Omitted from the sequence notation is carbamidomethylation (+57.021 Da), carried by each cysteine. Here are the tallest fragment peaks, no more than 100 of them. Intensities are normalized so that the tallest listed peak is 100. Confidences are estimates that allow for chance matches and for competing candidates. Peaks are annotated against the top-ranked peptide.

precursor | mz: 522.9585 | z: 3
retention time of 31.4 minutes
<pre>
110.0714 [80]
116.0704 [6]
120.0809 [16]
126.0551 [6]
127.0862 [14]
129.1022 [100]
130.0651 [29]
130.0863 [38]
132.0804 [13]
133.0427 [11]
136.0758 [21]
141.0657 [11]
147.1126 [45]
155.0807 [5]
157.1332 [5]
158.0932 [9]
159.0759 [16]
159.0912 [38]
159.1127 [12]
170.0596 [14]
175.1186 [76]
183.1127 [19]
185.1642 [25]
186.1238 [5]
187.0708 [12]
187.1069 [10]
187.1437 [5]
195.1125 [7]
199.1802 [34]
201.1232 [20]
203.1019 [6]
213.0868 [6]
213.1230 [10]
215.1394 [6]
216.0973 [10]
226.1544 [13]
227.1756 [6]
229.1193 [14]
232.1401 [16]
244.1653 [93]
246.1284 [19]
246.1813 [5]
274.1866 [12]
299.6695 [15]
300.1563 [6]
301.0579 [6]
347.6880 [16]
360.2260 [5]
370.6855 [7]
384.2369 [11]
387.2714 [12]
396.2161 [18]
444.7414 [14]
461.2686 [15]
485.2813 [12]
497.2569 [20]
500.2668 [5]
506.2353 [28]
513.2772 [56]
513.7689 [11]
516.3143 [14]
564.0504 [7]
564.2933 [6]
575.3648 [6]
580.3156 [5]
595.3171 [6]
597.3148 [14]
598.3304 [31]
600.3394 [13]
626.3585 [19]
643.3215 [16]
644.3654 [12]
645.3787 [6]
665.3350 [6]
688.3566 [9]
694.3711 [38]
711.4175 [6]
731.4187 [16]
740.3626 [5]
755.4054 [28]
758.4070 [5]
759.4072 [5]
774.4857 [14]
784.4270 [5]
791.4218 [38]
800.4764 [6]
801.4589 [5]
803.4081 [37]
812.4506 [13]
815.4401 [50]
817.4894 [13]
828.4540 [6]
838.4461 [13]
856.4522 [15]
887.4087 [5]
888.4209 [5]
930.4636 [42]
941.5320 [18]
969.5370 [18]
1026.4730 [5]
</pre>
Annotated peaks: 147.1126 y1+, 246.1813 y2+, 360.2260 y3+, 461.2686 y4+, 598.3304 y5+, 299.6695 y5++, 711.4175 y6+, 384.2369 b3+, 513.2772 b4+, 626.3585 b5+, 755.4054 b6+, 856.4522 b7+, 969.5370 b8+, 129.1022 y1-H2O+, 130.0863 y1-NH3+, 580.3156 y5-H2O+, 127.0862 b2-NH3++, 838.4461 b7-H2O+, 595.3171 b10-H2O++, 485.2813 a4+, 828.4540 a7+, 110.0714 immonium H
Suggested sequence: RINELETIHTNVK - 99%
PTMs: none; Precursor mass error: +0.7 ppm; Bond coverage: 10 of 12; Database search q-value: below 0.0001; Organism: Dreissena polymorpha; Neutral mass: 1565.854 Da

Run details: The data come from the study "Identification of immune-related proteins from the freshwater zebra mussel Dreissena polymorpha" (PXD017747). In terms of species, the sample is from Dreissena polymorpha. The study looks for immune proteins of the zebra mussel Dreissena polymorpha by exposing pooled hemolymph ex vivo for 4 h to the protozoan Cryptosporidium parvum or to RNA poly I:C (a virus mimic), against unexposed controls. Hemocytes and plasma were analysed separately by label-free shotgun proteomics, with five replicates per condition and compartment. The peptides result from digestion with trypsin. Spectra from Q Exactive HF.